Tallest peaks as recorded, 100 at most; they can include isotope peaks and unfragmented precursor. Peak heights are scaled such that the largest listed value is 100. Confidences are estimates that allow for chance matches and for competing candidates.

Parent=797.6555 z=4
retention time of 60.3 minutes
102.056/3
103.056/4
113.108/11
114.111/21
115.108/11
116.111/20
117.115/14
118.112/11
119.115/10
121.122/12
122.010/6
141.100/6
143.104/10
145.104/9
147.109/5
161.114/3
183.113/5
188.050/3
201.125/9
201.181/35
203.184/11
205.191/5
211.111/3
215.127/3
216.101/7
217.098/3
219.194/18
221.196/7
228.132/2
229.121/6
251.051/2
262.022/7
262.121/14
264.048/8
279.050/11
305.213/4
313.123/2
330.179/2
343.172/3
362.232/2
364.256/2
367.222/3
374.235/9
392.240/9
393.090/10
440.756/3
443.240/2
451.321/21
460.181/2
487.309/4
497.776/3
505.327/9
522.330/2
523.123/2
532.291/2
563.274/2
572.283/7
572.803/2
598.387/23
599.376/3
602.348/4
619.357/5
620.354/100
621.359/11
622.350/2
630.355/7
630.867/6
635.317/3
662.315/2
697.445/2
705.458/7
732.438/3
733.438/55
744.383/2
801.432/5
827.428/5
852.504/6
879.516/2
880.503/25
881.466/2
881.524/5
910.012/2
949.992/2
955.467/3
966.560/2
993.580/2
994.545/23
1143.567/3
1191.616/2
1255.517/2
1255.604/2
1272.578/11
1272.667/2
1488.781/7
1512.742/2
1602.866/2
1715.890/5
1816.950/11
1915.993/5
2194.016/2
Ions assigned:
451.321  y1
598.387  y2
697.445  y3
630.355  y7²⁺
1488.781  y9
801.432  y10²⁺
1715.890  y11
1816.950  y12
1915.993  y13
2194.016  y15
392.240  b1
505.327  b2
620.354  b3
733.438  b4
880.503  b5
994.545  b6
1143.567  b7
1272.578  b8
949.992  y13-NH3²⁺
487.309  b2-H2O
602.348  b3-H2O
364.256  a1
966.560  a6
183.113  int. VT-H2O
201.125  int. VT
228.132  int. NL
264.048  int. NC[Methylthio]
393.090  int. NC[Methylthio]E
102.056  immonium E
305.213  whole tag
113.108  reporter ion
114.111  reporter ion
115.108  reporter ion
116.111  reporter ion
117.115  reporter ion
118.112  reporter ion
119.115  reporter ion
121.122  reporter ion
621.359  b3+i
Match: [iTRAQ8plex]-SLDLFNC[Methylthio]EVTNLNDYRENVFK[iTRAQ8plex] - high
Mods: an iTRAQ 8-plex tag on the N-terminus, methylthio (MMTS) blocking on C7 and an iTRAQ 8-plex tag on K21; Chemical formula: C126[13C]14H219N35[15N]2O43S2; Explained intensity: 63%; Bond coverage: 16 of 20; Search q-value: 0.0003; Observed mass: 3186.593 Da; Order not fixed by the main ion series: N13-D14, Y15-N18

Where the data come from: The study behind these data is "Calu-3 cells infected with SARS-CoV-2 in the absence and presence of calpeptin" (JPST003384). Organism of origin: Homo sapiens. The study examines how the proteome of the human lung adenocarcinoma cell line Calu-3 changes on SARS-CoV-2 infection. Infection was done with and without calpeptin, a cysteine protease inhibitor that acts on the viral protease Mpro and on host cathepsin L and calpain. Each sample was fractionated, apparently by cation exchange, and the fractions were analysed by LC-MS/MS. Digestion enzyme: trypsin. Spectra from TripleTOF 5600.